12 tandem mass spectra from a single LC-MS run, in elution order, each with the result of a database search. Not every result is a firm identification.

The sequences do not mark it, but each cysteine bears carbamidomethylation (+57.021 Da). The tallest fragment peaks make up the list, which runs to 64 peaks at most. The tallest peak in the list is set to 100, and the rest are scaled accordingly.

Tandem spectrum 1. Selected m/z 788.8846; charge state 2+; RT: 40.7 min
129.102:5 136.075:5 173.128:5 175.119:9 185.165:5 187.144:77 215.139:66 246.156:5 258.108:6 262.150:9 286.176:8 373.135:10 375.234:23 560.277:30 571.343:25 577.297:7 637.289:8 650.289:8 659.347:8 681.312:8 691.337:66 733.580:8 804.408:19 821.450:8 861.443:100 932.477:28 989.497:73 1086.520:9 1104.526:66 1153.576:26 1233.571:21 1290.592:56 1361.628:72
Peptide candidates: {"TLAGEDGAGINSDLSR via the M+1 peak": 0.99}
Interpreted peaks:
129.102 5 ?
136.075 5 ?
173.128 5 ?
175.119 9 y1+
185.165 5 ?
187.144 77 a2+
215.139 66 b2+
246.156 5 ?
258.108 6 internal AGE
262.150 9 y2+
286.176 8 b3+
373.135 10 internal AGED
375.234 23 y3+
560.277 30 ?
571.343 25 ?
577.297 7 y5+
637.289 8 y13-NH3++
650.289 8 ?
659.347 8 ?
681.312 8 y14++
691.337 66 y6+
733.580 8 ?
804.408 19 ?
821.450 8 ?
861.443 100 y8+
932.477 28 y9+
989.497 73 y10+
1086.520 9 ?
1104.526 66 y11+
1153.576 26 ?
1233.571 21 y12+
1290.592 56 y13+
1361.628 72 y14+

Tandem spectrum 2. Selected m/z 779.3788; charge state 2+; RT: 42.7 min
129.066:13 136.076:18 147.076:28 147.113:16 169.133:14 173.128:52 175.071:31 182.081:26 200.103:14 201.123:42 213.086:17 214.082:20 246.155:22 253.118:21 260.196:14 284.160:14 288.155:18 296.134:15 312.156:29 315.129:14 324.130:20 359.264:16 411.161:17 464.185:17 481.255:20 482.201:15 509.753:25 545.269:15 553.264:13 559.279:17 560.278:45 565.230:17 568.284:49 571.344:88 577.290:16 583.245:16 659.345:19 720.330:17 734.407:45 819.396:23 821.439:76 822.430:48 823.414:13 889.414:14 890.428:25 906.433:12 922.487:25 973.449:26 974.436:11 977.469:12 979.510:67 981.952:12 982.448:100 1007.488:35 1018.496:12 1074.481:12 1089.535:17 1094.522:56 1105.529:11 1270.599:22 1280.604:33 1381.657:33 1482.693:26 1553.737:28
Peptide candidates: {"SLSPVEQEHVAQAY": 0.70}
Interpreted peaks:
129.066 13 ?
136.076 18 Imm-Y
147.076 28 ?
147.113 16 ?
169.133 14 ?
173.128 52 a2+
175.071 31 ?
182.081 26 y1+
200.103 14 ?
201.123 42 b2+
213.086 17 ?
214.082 20 ?
246.155 22 ?
253.118 21 y2+
260.196 14 ?
284.160 14 ?
288.155 18 b3+
296.134 15 ?
312.156 29 ?
315.129 14 ?
324.130 20 ?
359.264 16 ?
411.161 17 ?
464.185 17 ?
481.255 20 ?
482.201 15 ?
509.753 25 ?
545.269 15 b10-NH3++
553.264 13 ?
559.279 17 ?
560.278 45 ?
565.230 17 ?
568.284 49 ?
571.344 88 ?
577.290 16 ?
583.245 16 ?
659.345 19 ?
720.330 17 ?
734.407 45 ?
819.396 23 ?
821.439 76 ?
822.430 48 ?
823.414 13 ?
889.414 14 ?
890.428 25 ?
906.433 12 ?
922.487 25 ?
973.449 26 ?
974.436 11 ?
977.469 12 ?
979.510 67 ?
981.952 12 ?
982.448 100 ?
1007.488 35 ?
1018.496 12 ?
1074.481 12 y9+
1089.535 17 ?
1094.522 56 ?
1105.529 11 ?
1270.599 22 y11+
1280.604 33 ?
1381.657 33 ?
1482.693 26 ?
1553.737 28 ?

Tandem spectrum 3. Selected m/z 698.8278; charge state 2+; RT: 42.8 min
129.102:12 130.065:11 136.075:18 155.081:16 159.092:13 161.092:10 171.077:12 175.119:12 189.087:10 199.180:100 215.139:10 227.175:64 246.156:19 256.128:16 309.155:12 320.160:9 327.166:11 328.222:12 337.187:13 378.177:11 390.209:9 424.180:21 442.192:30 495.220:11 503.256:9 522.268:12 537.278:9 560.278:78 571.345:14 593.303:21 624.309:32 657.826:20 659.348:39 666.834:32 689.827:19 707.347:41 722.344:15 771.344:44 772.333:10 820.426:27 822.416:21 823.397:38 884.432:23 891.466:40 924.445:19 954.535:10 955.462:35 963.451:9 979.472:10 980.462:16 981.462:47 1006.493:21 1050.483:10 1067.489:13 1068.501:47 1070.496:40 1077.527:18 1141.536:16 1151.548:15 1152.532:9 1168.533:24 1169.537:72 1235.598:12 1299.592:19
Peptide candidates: {"PGTADAIM(+15.99)SFQSR": 0.99}
Interpreted peaks:
129.102 12 ?
130.065 11 ?
136.075 18 ?
155.081 16 b2+
159.092 13 ?
161.092 10 ?
171.077 12 ?
175.119 12 y1+
189.087 10 ?
199.180 100 ?
215.139 10 ?
227.175 64 ?
246.156 19 ?
256.128 16 b3+
309.155 12 b4-H2O+
320.160 9 ?
327.166 11 b4+
328.222 12 ?
337.187 13 ?
378.177 11 ?
390.209 9 y3+
424.180 21 b5-H2O+
442.192 30 b5+
495.220 11 b6-H2O+
503.256 9 ?
522.268 12 ?
537.278 9 y4+
560.278 78 ?
571.345 14 ?
593.303 21 ?
624.309 32 y5+
657.826 20 ?
659.348 39 ?
666.834 32 parent-CH4SO++
689.827 19 parent-H2O++
707.347 41 y6-CH4SO+
722.344 15 ?
771.344 44 y6+
772.333 10 ?
820.426 27 y7-CH4SO+
822.416 21 ?
823.397 38 ?
884.432 23 y7+
891.466 40 y8-CH4SO+
924.445 19 ?
954.535 10 ?
955.462 35 y8+
963.451 9 ?
979.472 10 ?
980.462 16 ?
981.462 47 ?
1006.493 21 y9-CH4SO+
1050.483 10 ?
1067.489 13 ?
1068.501 47 ?
1070.496 40 y9+
1077.527 18 y10-CH4SO+
1141.536 16 y10+
1151.548 15 ?
1152.532 9 ?
1168.533 24 ?
1169.537 72 ?
1235.598 12 y12-CH4SO+
1299.592 19 y12+

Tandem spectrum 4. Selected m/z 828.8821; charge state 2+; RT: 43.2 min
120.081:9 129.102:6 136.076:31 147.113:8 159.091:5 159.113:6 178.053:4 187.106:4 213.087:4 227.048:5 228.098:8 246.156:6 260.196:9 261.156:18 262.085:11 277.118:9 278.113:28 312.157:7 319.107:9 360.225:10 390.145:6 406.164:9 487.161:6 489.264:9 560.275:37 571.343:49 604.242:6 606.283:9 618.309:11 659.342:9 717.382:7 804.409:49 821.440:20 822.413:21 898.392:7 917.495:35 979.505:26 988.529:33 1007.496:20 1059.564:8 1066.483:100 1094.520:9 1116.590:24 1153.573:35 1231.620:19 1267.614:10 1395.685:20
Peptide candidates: {"GGYM(+15.99)DGAALSVEEVNK via the M+1 peak": 0.99}
Interpreted peaks:
120.081 9 ?
129.102 6 y1-H2O+
136.076 31 Imm-Y
147.113 8 y1+
159.091 5 ?
159.113 6 ?
178.053 4 ?
187.106 4 ?
213.087 4 ?
227.048 5 ?
228.098 8 ?
246.156 6 ?
260.196 9 ?
261.156 18 y2+
262.085 11 ?
277.118 9 ?
278.113 28 b3+
312.157 7 ?
319.107 9 ?
360.225 10 y3+
390.145 6 ?
406.164 9 ?
487.161 6 ?
489.264 9 y4+
560.275 37 ?
571.343 49 ?
604.242 6 ?
606.283 9 ?
618.309 11 y5+
659.342 9 ?
717.382 7 y6+
804.409 49 y7+
821.440 20 ?
822.413 21 ?
898.392 7 ?
917.495 35 y8+
979.505 26 ?
988.529 33 y9+
1007.496 20 ?
1059.564 8 y10+
1066.483 100 ?
1094.520 9 ?
1116.590 24 y11+
1153.573 35 ?
1231.620 19 y12+
1267.614 10 ?
1395.685 20 ?

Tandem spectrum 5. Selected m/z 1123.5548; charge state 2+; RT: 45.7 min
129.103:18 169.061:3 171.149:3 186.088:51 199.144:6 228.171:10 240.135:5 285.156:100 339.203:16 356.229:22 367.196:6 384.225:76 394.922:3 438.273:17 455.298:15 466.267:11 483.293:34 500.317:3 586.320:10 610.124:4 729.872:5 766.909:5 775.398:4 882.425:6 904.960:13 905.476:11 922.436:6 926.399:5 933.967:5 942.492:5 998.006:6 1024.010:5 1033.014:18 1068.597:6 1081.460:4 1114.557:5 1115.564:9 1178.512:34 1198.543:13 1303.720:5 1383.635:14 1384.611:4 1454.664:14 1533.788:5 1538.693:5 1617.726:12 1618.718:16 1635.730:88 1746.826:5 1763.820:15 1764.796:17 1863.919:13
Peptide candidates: {"GQVVVKPGTTTPHTEFEGQAY": 0.99}
Interpreted peaks:
129.103 18 ?
169.061 3 b2-NH3+
171.149 3 internal VV-CO
186.088 51 b2+
199.144 6 internal VV
228.171 10 internal VK
240.135 5 ?
285.156 100 b3+
339.203 16 ?
356.229 22 a4+
367.196 6 b4-NH3+
384.225 76 b4+
394.922 3 ?
438.273 17 ?
455.298 15 a5+
466.267 11 b5-NH3+
483.293 34 b5+
500.317 3 ?
586.320 10 ?
610.124 4 ?
729.872 5 ?
766.909 5 b15++
775.398 4 ?
882.425 6 y16++
904.960 13 b17++
905.476 11 ?
922.436 6 ?
926.399 5 y8-H2O+
933.967 5 ?
942.492 5 ?
998.006 6 ?
1024.010 5 b20-H2O++
1033.014 18 b20++
1068.597 6 b11+
1081.460 4 y9+
1114.557 5 parent-H2O++
1115.564 9 ?
1178.512 34 y10+
1198.543 13 ?
1303.720 5 ?
1383.635 14 ?
1384.611 4 ?
1454.664 14 ?
1533.788 5 ?
1538.693 5 ?
1617.726 12 y15-H2O+
1618.718 16 y15-H2O+ M+1
1635.730 88 y15+
1746.826 5 ?
1763.820 15 y16+
1764.796 17 ?
1863.919 13 ?

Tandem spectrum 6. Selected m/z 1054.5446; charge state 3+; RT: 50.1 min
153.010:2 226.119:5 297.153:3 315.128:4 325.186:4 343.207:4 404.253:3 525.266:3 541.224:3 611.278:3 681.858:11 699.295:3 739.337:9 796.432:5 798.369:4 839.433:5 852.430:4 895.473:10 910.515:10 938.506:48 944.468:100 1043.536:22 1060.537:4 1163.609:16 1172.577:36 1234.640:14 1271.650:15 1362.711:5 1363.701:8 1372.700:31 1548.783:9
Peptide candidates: {"SVRPGAVEAAPQAGAGEQITVEVPAQDESAVK": 0.90}
Interpreted peaks:
153.010 2 ?
226.119 5 internal PQ
297.153 3 internal APQ
315.128 4 internal GEQ
325.186 4 internal PGAV
343.207 4 b3+
404.253 3 y4+
525.266 3 internal PGAVEA
541.224 3 internal PAQDE
611.278 3 ?
681.858 11 b15++
699.295 3 ?
739.337 9 ?
796.432 5 b8+
798.369 4 ?
839.433 5 ?
852.430 4 ?
895.473 10 b19++
910.515 10 a10+
938.506 48 b10+
944.468 100 y9+
1043.536 22 y10+
1060.537 4 ?
1163.609 16 b12+
1172.577 36 y11+
1234.640 14 b13+
1271.650 15 y12+
1362.711 5 b15+
1363.701 8 ?
1372.700 31 y13+
1548.783 9 b17+

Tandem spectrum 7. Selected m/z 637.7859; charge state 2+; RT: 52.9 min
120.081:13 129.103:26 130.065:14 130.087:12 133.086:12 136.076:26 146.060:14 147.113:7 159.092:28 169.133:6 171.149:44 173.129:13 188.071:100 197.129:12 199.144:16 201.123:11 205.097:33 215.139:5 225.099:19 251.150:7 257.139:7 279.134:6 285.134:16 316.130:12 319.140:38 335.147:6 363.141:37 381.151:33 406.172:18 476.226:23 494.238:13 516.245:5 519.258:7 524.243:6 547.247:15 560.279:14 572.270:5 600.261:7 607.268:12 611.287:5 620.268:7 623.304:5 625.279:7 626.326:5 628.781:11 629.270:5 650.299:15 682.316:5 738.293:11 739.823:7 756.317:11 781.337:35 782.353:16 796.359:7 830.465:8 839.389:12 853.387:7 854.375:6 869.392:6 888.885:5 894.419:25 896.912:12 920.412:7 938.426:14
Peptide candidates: {"ENHLMMLSHY": 0.99}
Interpreted peaks:
120.081 13 ?
129.103 26 ?
130.065 14 ?
130.087 12 ?
133.086 12 ?
136.076 26 Imm-Y
146.060 14 ?
147.113 7 ?
159.092 28 ?
169.133 6 ?
171.149 44 ?
173.129 13 ?
188.071 100 ?
197.129 12 ?
199.144 16 ?
201.123 11 ?
205.097 33 ?
215.139 5 ?
225.099 19 ?
251.150 7 ?
257.139 7 ?
279.134 6 ?
285.134 16 ?
316.130 12 ?
319.140 38 y2+
335.147 6 ?
363.141 37 b3-H2O+
381.151 33 b3+
406.172 18 y3+
476.226 23 b4-H2O+
494.238 13 b4+
516.245 5 y8++
519.258 7 y4+
524.243 6 ?
547.247 15 b9++
560.279 14 ?
572.270 5 ?
600.261 7 ?
607.268 12 b5-H2O+
611.287 5 ?
620.268 7 ?
623.304 5 ?
625.279 7 b5+
626.326 5 ?
628.781 11 parent-H2O++
629.270 5 parent-NH3++
650.299 15 y5+
682.316 5 ?
738.293 11 ?
739.823 7 ?
756.317 11 b6+
781.337 35 y6+
782.353 16 ?
796.359 7 ?
830.465 8 ?
839.389 12 ?
853.387 7 ?
854.375 6 ?
869.392 6 b7+
888.885 5 ?
894.419 25 y7+
896.912 12 ?
920.412 7 ?
938.426 14 b8-H2O+

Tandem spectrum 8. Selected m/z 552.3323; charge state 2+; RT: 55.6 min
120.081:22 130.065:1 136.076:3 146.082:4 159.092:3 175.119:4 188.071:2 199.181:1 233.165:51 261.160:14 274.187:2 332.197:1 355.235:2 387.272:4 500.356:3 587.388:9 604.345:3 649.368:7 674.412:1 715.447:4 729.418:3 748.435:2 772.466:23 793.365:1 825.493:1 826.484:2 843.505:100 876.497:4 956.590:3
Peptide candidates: {"FIAGQSLLVR": 0.99}
Interpreted peaks:
120.081 22 Imm-F
130.065 1 ?
136.076 3 ?
146.082 4 ?
159.092 3 ?
175.119 4 y1+
188.071 2 ?
199.181 1 ?
233.165 51 a2+
261.160 14 b2+
274.187 2 y2+
332.197 1 b3+
355.235 2 ?
387.272 4 y3+
500.356 3 y4+
587.388 9 y5+
604.345 3 ?
649.368 7 ?
674.412 1 ?
715.447 4 y6+
729.418 3 ?
748.435 2 ?
772.466 23 y7+
793.365 1 ?
825.493 1 y8-H2O+
826.484 2 y8-NH3+
843.505 100 y8+
876.497 4 ?
956.590 3 y9+

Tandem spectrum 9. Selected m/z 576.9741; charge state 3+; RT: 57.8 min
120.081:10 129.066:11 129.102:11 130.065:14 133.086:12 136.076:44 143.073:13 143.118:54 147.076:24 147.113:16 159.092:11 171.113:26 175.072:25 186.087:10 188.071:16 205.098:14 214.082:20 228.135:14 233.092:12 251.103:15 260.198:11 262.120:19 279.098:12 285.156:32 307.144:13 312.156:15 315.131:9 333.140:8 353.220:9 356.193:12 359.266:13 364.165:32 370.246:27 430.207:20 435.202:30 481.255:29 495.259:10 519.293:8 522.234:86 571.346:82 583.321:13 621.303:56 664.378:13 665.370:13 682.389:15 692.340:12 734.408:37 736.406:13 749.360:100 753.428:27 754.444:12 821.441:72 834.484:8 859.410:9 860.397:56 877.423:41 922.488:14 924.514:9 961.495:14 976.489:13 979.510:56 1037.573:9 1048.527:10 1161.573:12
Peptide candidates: {"GIGGLGINAVQGAVSAGCK": 0.99}
Interpreted peaks:
120.081 10 ?
129.066 11 internal GA
129.102 11 y1-H2O+
130.065 14 ?
133.086 12 ?
136.076 44 ?
143.073 13 ?
143.118 54 a2+
147.076 24 ?
147.113 16 y1+
159.092 11 ?
171.113 26 b2+
175.072 25 ?
186.087 10 internal NA
188.071 16 ?
205.098 14 ?
214.082 20 ?
228.135 14 b3+
233.092 12 ?
251.103 15 ?
260.198 11 ?
262.120 19 ?
279.098 12 ?
285.156 32 b4+
307.144 13 y2+
312.156 15 ?
315.131 9 ?
333.140 8 ?
353.220 9 ?
356.193 12 internal GINA
359.266 13 ?
364.165 32 y3+
370.246 27 ?
430.207 20 y9-H2O++
435.202 30 y4+
481.255 29 ?
495.259 10 ?
519.293 8 ?
522.234 86 y5+
571.346 82 ?
583.321 13 ?
621.303 56 y6+
664.378 13 b8-H2O+
665.370 13 ?
682.389 15 b8+
692.340 12 y7+
734.408 37 ?
736.406 13 b9-NH3+
749.360 100 y8+
753.428 27 b9+
754.444 12 ?
821.441 72 ?
834.484 8 b10-H2O+
859.410 9 y9-H2O+
860.397 56 y9-NH3+
877.423 41 y9+
922.488 14 ?
924.514 9 ?
961.495 14 ?
976.489 13 y10+
979.510 56 ?
1037.573 9 b12+
1048.527 10 ?
1161.573 12 y12+

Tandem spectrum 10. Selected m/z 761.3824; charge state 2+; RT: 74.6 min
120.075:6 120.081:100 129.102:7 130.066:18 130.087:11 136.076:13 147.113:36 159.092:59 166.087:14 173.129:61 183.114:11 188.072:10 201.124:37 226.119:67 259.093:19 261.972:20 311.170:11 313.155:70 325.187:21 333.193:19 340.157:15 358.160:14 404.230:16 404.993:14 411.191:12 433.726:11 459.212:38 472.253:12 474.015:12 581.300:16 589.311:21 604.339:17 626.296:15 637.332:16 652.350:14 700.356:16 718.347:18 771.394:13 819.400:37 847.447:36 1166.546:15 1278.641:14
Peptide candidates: {"SIEEVAAANPQVFF": 0.99}
Interpreted peaks:
120.075 6 ?
120.081 100 Imm-F
129.102 7 ?
130.066 18 ?
130.087 11 ?
136.076 13 ?
147.113 36 ?
159.092 59 ?
166.087 14 y1+
173.129 61 a2+
183.114 11 b2-H2O+
188.072 10 ?
201.124 37 b2+
226.119 67 ?
259.093 19 ?
261.972 20 ?
311.170 11 ?
313.155 70 y2+
325.187 21 internal PQV
333.193 19 ?
340.157 15 ?
358.160 14 internal EEV
404.230 16 ?
404.993 14 ?
411.191 12 ?
433.726 11 ?
459.212 38 b4+
472.253 12 internal PQVF
474.015 12 ?
581.300 16 ?
589.311 21 ?
604.339 17 ?
626.296 15 ?
637.332 16 y5+
652.350 14 ?
700.356 16 b7+
718.347 18 ?
771.394 13 b8+
819.400 37 ?
847.447 36 ?
1166.546 15 ?
1278.641 14 ?

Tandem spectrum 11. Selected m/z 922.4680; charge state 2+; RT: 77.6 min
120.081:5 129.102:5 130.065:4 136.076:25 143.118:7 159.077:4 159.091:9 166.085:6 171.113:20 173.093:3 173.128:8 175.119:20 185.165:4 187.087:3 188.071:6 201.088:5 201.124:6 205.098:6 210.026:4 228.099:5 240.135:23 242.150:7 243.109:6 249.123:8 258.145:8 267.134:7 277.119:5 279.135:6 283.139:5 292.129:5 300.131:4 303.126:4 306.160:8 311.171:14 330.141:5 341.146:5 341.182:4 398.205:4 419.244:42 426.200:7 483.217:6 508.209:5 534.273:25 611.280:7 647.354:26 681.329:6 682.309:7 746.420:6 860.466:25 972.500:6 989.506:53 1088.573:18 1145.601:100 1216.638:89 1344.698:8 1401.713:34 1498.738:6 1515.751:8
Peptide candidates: {"GLSANGQAGVENVLDLMR": 0.99}
Interpreted peaks:
120.081 5 ?
129.102 5 ?
130.065 4 ?
136.076 25 ?
143.118 7 a2+
159.077 4 internal SA
159.091 9 ?
166.085 6 ?
171.113 20 b2+
173.093 3 ?
173.128 8 internal LS-CO
175.119 20 y1+
185.165 4 ?
187.087 3 ?
188.071 6 ?
201.088 5 ?
201.124 6 internal LS
205.098 6 ?
210.026 4 ?
228.099 5 ?
240.135 23 b3-H2O+
242.150 7 ?
243.109 6 internal ANG
249.123 8 ?
258.145 8 b3+
267.134 7 ?
277.119 5 ?
279.135 6 ?
283.139 5 ?
292.129 5 ?
300.131 4 internal NGQ
303.126 4 ?
306.160 8 y2+
311.171 14 b4-H2O+
330.141 5 internal SANG
341.146 5 ?
341.182 4 ?
398.205 4 ?
419.244 42 y3+
426.200 7 b5-NH3+
483.217 6 b6-NH3+
508.209 5 ?
534.273 25 y4+
611.280 7 b7-NH3+
647.354 26 y5+
681.329 6 b8-H2O+
682.309 7 b8-NH3+
746.420 6 y6+
860.466 25 y7+
972.500 6 ?
989.506 53 y8+
1088.573 18 y9+
1145.601 100 y10+
1216.638 89 y11+
1344.698 8 y12+
1401.713 34 y13+
1498.738 6 y14-NH3+
1515.751 8 y14+

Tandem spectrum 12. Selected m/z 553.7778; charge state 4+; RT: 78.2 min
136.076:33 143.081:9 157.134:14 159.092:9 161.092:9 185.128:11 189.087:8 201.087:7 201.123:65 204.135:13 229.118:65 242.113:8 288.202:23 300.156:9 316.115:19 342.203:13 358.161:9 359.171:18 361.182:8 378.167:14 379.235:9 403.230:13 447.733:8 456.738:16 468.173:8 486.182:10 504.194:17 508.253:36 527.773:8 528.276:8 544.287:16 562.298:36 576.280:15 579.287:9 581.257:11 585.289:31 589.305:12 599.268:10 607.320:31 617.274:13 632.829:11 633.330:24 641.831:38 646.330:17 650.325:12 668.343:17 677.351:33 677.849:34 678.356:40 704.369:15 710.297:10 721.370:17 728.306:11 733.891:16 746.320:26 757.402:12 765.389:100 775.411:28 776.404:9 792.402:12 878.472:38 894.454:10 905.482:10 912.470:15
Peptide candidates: {"STAEDIELALDAAHAAAPAW(+3.99)GK": 0.85}
Interpreted peaks:
136.076 33 ?
143.081 9 ?
157.134 14 ?
159.092 9 Imm-W
161.092 9 a2+
185.128 11 ?
189.087 8 b2+
201.087 7 ?
201.123 65 ?
204.135 13 y2+
229.118 65 ?
242.113 8 b3-H2O+
288.202 23 ?
300.156 9 internal ALD
316.115 19 internal AED
342.203 13 ?
358.161 9 internal EDI
359.171 18 internal PAW(+3.99)
361.182 8 ?
378.167 14 ?
379.235 9 ?
403.230 13 ?
447.733 8 ?
456.738 16 y9++
468.173 8 ?
486.182 10 b5-H2O+
504.194 17 b5+
508.253 36 ?
527.773 8 y11++
528.276 8 y11++ M+1
544.287 16 ?
562.298 36 y5+
576.280 15 y12-H2O++
579.287 9 ?
581.257 11 ?
585.289 31 y12++
589.305 12 ?
599.268 10 b6-H2O+
607.320 31 ?
617.274 13 b6+
632.829 11 y13-H2O++
633.330 24 y6+
641.831 38 y13++
646.330 17 ?
650.325 12 ?
668.343 17 y14-H2O++
677.351 33 y14++
677.849 34 y14++ M+1
678.356 40 y14++ M+2
704.369 15 y7+
710.297 10 ?
721.370 17 ?
728.306 11 b7-H2O+
733.891 16 y15++
746.320 26 b7+
757.402 12 ?
765.389 100 ?
775.411 28 y8+
776.404 9 ?
792.402 12 ?
878.472 38 ?
894.454 10 ?
905.482 10 ?
912.470 15 y9+

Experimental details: Protein cleavage by trypsin. Instrument = Q Exactive; fragmentation = HCD.